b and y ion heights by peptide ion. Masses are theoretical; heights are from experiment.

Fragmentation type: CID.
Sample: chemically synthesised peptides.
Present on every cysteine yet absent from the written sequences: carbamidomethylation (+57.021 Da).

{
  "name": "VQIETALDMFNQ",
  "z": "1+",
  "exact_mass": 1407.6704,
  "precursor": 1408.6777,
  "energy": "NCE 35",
  "productMz": [539.228,571.309,642.346,654.255,755.430,767.339,838.376,870.457,939.424,1001.497,1068.467,1148.566,1181.551,1262.609],
  "ab": [24,18,126,41,167,139,111,372,170,681,124,999,159,647],
  "ion": ["y4","b5","b6","y5","b7","y6","y7","b8","y8","b9","y9","b10","y10","b11"]
}

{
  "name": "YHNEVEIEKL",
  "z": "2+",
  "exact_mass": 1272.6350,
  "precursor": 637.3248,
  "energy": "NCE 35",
  "productMz": [260.197,301.130,386.667,389.239,415.172,430.242,443.209,487.264,502.324,507.730,544.215,555.793,571.777,631.366,643.283,730.435,772.326,859.477,885.410,973.520,1014.453,1110.579,1142.548],
  "ab": [155,739,2,92,79,1,10,1,164,7,126,587,50,20,58,143,259,155,340,999,719,9,26],
  "ion": ["y2","b2","b6 2+","y3","b3","y7 2+","b7 2+","y8 2+","y4","b8 2+","b4","y9 2+","b9 2+","y5","b5","y6","b6","y7","b7","y8","b8","y9","b9"]
}

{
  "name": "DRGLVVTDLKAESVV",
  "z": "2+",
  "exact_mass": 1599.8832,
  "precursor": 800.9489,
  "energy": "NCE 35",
  "productMz": [272.135,304.187,329.157,371.216,373.226,433.229,442.241,481.264,485.272,504.266,541.309,549.319,580.332,584.838,632.361,640.378,649.359,665.385,692.875,741.425,742.409,743.435,745.445,856.452,860.472,961.520,969.536,1060.589,1097.631,1159.657,1168.668,1297.711,1329.762,1485.864],
  "ab": [22,17,24,51,18,33,112,40,46,27,470,72,30,195,121,747,416,229,189,444,999,644,488,953,27,73,701,44,383,24,75,24,21,3],
  "ion": ["b2","y3","b3","b7 2+","y7 2+","y4","b4","y9 2+","b9 2+","y5","b5","b10 2+","y11 2+","b11 2+","y6","b6","b12 2+","y13 2+","b13 2+","b7","b14 2+","y14 2+","y7","b8","y8","y9","b9","y10","b10","y11","b11","b12","y13","y14"]
}